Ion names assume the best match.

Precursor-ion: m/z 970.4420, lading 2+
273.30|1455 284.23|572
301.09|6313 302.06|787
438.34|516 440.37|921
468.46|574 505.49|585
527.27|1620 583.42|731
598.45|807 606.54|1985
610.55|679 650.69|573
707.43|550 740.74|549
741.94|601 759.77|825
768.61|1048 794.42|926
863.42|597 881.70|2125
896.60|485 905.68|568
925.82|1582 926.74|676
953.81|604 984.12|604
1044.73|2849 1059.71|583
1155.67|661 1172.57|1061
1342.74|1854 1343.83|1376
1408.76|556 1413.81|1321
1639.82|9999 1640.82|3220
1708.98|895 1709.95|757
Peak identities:
  1639.82 y16
  301.09 b2
  1640.82 y16 isotope
  1044.73 y10
  881.70 y9
  606.54 y6
  1342.74 y13
  527.27 b4
  273.30 a2
  1343.83 y13 isotope
  1413.81 y14
  1172.57 y11
  768.61 b7
  794.42 y8
  1708.98 b16
  598.45 b5
  1709.95 b16 isotope
  1155.67 y11-NH3
  863.42 y9-H2O
  505.49 y5
  1059.71 b9
  284.23 b2-NH3
  707.43 y7
  740.74 a7
  896.60 b8
Top candidate: HYPEAGIQYSSTTTGDGR
Est. probability: 99%
PTMs: none
Precursor error: -0.7 ppm
Organism: Mus musculus
Precursor neutral mass: 1938.869 Da

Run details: Species: Mus musculus. The study asks how loss of protamine 2 causes secondary sperm defects in mice. Epididymal sperm proteomes of Prm2-deficient, heterozygous and wild-type males were compared by label-free quantitative proteomics. Sperm lysed in RIPA with DTT; SDS-PAGE, lanes cut into 12 fractions, in-gel tryptic digestion; nanoAcquity LC on HSS-T3 C18 column coupled to LTQ Orbitrap Elite; label-free quantification. Cleaved with trypsin. MS2 spectra: CID, acquired on LTQ Orbitrap Elite. Fragments were measured at unit resolution, so match them within 0.5 m/z.